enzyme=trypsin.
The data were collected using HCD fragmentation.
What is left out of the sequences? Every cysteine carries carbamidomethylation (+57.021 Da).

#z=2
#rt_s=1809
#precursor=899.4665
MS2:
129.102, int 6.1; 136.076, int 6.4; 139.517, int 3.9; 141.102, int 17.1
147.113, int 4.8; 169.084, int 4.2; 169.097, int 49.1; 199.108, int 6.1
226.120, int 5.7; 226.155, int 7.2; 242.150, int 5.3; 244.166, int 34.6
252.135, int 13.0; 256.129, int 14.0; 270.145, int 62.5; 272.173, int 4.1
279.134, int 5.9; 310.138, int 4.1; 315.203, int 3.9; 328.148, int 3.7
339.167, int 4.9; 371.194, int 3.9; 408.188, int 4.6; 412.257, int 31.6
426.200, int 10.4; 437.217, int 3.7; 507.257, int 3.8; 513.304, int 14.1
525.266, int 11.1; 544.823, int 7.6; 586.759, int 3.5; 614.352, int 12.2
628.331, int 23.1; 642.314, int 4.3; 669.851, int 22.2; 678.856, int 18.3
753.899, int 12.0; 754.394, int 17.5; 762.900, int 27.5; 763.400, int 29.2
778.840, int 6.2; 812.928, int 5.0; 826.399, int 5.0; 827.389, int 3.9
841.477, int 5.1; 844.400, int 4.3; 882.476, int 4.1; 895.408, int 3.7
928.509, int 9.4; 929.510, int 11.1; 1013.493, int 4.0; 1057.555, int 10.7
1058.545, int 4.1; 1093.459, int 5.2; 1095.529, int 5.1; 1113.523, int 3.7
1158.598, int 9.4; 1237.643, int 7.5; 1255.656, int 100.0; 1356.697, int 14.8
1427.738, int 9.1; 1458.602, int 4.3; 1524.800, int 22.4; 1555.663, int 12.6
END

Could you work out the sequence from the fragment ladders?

Taking the precursor at m/z 899.4665 with its charge of 2+, we get a neutral mass of 1796.918 Da.

Starting from water plus a proton (19.018), the y series reads from the C-terminus:
y1 147.113: +128.095 = K
y2 244.166: +97.053 = P
y3 315.203: +71.037 = A
y4 412.257: +97.054 = P
y5 513.304: +101.047 = T
y6 614.352: +101.048 = T
y8 841.477: +227.125 = a mass that would fit A + R, or L/I + N, or Q + V
y9 928.509: +87.032 = S
y10 1057.555: +129.046 = E
y11 1158.598: +101.043 = T
y12 1255.656: +97.058 = P
y13 1356.697: +101.041 = T
y14 1427.738: +71.041 = A
y15 1524.800: +97.062 = P
The last y ion falls 273.13 short of MH+, which corresponds to a mass that would fit C(+57.02) + L/I, or S + W

Putting the steps together: <273.13>PATPTES<227.125>TTPAPK. This is not a full sequence.

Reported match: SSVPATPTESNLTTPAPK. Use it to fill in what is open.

273.13: SSV, 273.132 by calculation
227.125: NL, 227.127 by calculation
The whole peptide comes to 1796.916 Da, against 1796.918 measured.

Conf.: firm, 99%
Assigned peaks:
| m/z | ion |
|---|---|
| 129.102 | y1-H2O |
| 141.102 | PA-CO internal |
| 147.113 | y1 |
| 169.097 | PA internal |
| 199.108 | TP internal |
| 226.155 | y2-H2O |
| 244.166 | y2 |
| 252.135 | PAT-H2O internal |
| 256.129 | b3-H2O |
| 270.145 | PAT internal |
| 310.138 | PTE-H2O internal |
| 315.203 | y3 |
| 328.148 | PTE internal |
| 371.194 | b4 |
| 412.257 | y4 |
| 513.304 | y5 |
| 525.266 | b6-H2O |
| 614.352 | y6 |
| 628.331 | y12^2 |
| 642.314 | PTESNL internal |
| 669.851 | y13-H2O^2 |
| 678.856 | y13^2 |
| 753.899 | y15-H2O^2 |
| 754.394 | y15-NH3^2 |
| 762.900 | y15^2 |
| 763.400 | y15^2 isotope |
| 841.477 | y8 |
| 928.509 | y9 |
| 929.510 | y9 isotope |
| 1057.555 | y10 |
| 1158.598 | y11 |
| 1237.643 | y12-H2O |
| 1255.656 | y12 |
| 1356.697 | y13 |
| 1427.738 | y14 |
| 1524.800 | y15 |